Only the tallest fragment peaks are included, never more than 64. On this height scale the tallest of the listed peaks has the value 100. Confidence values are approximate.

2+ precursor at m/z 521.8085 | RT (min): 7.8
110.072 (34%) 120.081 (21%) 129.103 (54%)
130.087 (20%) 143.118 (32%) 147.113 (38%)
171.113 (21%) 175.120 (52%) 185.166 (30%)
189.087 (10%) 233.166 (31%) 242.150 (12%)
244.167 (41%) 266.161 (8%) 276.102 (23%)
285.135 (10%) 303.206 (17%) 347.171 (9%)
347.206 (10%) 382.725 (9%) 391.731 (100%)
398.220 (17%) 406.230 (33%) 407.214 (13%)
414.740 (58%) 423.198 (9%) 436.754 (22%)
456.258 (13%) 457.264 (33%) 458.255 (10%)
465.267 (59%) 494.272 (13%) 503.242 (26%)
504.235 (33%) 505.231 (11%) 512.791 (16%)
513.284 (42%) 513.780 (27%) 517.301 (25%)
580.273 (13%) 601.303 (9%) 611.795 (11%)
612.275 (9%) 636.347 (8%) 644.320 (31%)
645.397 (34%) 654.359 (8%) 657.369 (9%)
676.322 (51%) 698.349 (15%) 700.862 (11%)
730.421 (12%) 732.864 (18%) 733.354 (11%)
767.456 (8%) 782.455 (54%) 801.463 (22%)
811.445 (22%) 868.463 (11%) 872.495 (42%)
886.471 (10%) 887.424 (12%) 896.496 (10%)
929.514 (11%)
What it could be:
1) IFHKIQEK | 0.99
PTMs: none
Monoisotopic mass: 1041.5971 Da
Explained intensity: 36%
Cleavages seen: 6 of 7
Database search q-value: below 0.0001
From protein: F420-dependent formate dehydrogenase 1 subunit beta (fdhB1, Q6LXQ2)
Residues: 354-361
Taxon: Methanococcus maripaludis
Precursor neutral mass: 1041.602 Da
Stretches of unproven order: I5-Q6
Peak assignments: [(110.07, "imm(H)"), (120.08, "imm(F)"), (129.10, "y1-H2O"), (130.09, "y1-NH3"), (147.11, "y1"), (233.17, "a2"), (382.73, "y6-H2O++"), (391.73, "y6++"), (398.22, "b3"), (456.26, "y7-H2O++"), (465.27, "y7++"), (517.30, "y4"), (645.40, "y5"), (767.46, "b6"), (782.46, "y6"), (896.50, "b7"), (929.51, "y7")]

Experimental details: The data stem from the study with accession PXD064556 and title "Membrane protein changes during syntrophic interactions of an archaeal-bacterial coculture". The study's record names Nitratidesulfovibrio vulgaris str. Hildenborough and Methanococcus maripaludis S2. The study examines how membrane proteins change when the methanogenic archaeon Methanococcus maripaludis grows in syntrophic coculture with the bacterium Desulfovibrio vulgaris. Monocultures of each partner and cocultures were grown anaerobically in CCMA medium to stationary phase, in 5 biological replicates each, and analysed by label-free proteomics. Sample conditions: material: whole cells; medium: CCMA medium, anaerobic, 37 °C; time: stationary phase. Proteolytic enzyme: trypsin. Spectra were acquired by HCD fragmentation; the instrument was Orbitrap Exploris 480.